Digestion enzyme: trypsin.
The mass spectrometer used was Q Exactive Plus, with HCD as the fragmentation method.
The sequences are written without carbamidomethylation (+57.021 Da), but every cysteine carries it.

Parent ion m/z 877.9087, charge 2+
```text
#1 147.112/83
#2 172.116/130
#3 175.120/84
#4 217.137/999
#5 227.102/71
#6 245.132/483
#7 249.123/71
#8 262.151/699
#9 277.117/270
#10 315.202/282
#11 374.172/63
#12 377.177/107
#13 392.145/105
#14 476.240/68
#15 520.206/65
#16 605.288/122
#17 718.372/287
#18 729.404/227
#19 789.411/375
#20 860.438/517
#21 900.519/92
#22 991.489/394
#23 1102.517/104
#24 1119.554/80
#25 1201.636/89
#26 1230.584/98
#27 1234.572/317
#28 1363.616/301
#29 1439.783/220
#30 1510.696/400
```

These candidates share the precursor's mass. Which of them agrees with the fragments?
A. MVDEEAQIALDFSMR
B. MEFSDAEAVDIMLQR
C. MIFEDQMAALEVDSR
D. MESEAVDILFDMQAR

Option C. The matched b and y ions number 1 for A, 1 for B, 14 for C and 1 for D.

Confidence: 99%
Marked peaks: 217.137: a2+; 262.151: y2+; 860.438: y8+; 245.132: b2+; 1510.696: y13+; 991.489: y9+; 789.411: y7+; 1234.572: y11+; 1363.616: y12+; 718.372: y6+; 277.117: int. FE; 605.288: y5+; 377.177: y3+; 392.145: int. FED; 1102.517: y10-NH3+; 175.120: y1+; 1119.554: y10+; 249.123: int. FE-CO; 476.240: y4+; 520.206: int. FEDQ